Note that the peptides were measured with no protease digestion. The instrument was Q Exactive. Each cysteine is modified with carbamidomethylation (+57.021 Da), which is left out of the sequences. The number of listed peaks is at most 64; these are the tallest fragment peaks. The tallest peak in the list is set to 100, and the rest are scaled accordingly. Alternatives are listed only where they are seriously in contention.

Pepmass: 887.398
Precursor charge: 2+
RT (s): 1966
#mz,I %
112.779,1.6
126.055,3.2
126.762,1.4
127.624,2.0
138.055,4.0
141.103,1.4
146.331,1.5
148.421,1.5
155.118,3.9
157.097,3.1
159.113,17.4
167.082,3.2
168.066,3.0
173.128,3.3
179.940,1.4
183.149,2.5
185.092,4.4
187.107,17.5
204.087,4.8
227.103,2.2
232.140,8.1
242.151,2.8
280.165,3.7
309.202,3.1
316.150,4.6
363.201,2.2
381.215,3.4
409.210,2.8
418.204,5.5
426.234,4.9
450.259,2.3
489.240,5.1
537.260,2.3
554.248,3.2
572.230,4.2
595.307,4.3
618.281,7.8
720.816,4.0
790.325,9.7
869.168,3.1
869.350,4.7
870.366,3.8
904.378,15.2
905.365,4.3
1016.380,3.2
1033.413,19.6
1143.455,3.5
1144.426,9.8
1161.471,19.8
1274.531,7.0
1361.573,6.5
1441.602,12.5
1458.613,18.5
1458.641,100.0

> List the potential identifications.
* SVEPSIQENGDEAGEGR [99%]

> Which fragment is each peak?
PS-28 internal 157.10, a2 159.11, PS-18 internal 167.08, PS internal 185.09, b2 187.11, EP internal 227.10, y2 232.14, IQ internal 242.15, b3 316.15, y4 418.20, PSIQ internal 426.23, y5 489.24, y11-18^2+ 572.23, b6-18 595.31, y6 618.28, y14-18^2+ 720.82, y8 790.33, y9 904.38, y10-17 1016.38, y10 1033.41, y11-18 1143.46, y11 1161.47, y13 1361.57, y14-17 1441.60, y14 1458.64

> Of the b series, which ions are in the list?
b2 and b3.

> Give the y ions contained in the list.
y2, y4, y5, y6, y8, y9, y10, y11, y13 and y14.

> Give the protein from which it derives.
Vigilin (Hdlbp, Q8VDJ3), residues 919 to 935.

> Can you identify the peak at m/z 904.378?
m/z 904.378 = y9; the last 9 residues (NGDEAGEGR), charge 1+.